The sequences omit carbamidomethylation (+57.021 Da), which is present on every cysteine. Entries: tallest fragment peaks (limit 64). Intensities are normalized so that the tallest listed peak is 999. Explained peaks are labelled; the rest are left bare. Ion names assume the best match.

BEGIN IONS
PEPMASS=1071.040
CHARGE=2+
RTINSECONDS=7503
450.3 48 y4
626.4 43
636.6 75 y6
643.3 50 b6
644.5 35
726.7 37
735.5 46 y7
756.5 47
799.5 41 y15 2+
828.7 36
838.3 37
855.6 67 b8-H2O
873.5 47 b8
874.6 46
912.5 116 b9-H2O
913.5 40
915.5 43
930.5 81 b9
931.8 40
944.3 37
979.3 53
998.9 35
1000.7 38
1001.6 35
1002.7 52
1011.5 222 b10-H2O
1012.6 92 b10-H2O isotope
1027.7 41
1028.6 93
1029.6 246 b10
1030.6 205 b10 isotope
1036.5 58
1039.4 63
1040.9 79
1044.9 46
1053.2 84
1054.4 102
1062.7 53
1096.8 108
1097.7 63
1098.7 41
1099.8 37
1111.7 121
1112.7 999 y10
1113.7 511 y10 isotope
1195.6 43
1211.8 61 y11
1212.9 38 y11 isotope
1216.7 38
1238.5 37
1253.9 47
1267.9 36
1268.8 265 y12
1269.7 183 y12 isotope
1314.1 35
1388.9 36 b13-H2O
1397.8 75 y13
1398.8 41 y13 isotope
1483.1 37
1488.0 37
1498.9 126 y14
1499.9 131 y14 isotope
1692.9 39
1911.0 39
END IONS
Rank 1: EITEAVTEGVP[Oxidation]TYVSVFAGR
Reliability: uncertain

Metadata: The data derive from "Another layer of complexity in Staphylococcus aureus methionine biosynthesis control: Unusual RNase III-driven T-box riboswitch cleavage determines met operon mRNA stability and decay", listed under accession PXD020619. The sample derives from Staphylococcus aureus subsp. aureus str. Newman. Experimental condition: strain: Newman; material: cells; medium: chemically defined medium without methionine; treatment: methionine addition after methionine deprivation; dose: 10 mM methionine; time: 60 min after methionine addition; method: Orbitrap Elite, label-free. The proteins had been digested by trypsin. Fragmentation | CID. Fragment masses are of low resolution, good to about 0.5 m/z.